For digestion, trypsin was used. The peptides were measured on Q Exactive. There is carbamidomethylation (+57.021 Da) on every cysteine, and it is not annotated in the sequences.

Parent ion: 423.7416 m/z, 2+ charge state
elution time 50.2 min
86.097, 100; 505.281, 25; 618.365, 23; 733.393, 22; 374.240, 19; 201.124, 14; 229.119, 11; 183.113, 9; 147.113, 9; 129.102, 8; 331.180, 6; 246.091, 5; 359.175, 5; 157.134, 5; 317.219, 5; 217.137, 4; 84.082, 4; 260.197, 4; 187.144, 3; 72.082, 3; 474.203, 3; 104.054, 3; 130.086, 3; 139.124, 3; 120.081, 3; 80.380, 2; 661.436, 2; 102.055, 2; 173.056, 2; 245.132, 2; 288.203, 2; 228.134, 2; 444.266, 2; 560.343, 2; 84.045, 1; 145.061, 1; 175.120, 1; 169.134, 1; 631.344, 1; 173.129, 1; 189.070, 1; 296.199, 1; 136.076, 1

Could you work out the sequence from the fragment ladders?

The uncharged mass of the precursor at m/z 423.7416 (2+) is 845.469 Da.

Series: y; read from: C-terminus; start: water plus a proton (19.018):
y1 147.113: +128.095 = K
y2 260.197: +113.084 = L/I
y3 317.219: +57.022 = G
y4 374.240: +57.021 = G
y5 505.281: +131.041 = M
y6 618.365: +113.084 = L/I
y7 733.393: +115.028 = D
What is left from the last y ion to MH+: 113.08 = L/I

The assignment is LDIMGGLK, and calculation gives its mass as 845.468 Da. Note that the steps do not separate L from I.

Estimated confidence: high
Explained peaks: 147.113: y1, 260.197: y2, 317.219: y3, 374.240: y4, 505.281: y5, 618.365: y6, 733.393: y7, 229.119: b2, 129.102: y1-H2O, 130.086: y1-NH3, 201.124: a2, 189.070: internal MG, 217.137: internal IM-CO, 228.134: internal GGL, 245.132: internal IM, 246.091: internal MGG, 359.175: internal IMGG, 84.082: immonium K-NH3, 86.097: immonium L/I, 104.054: immonium M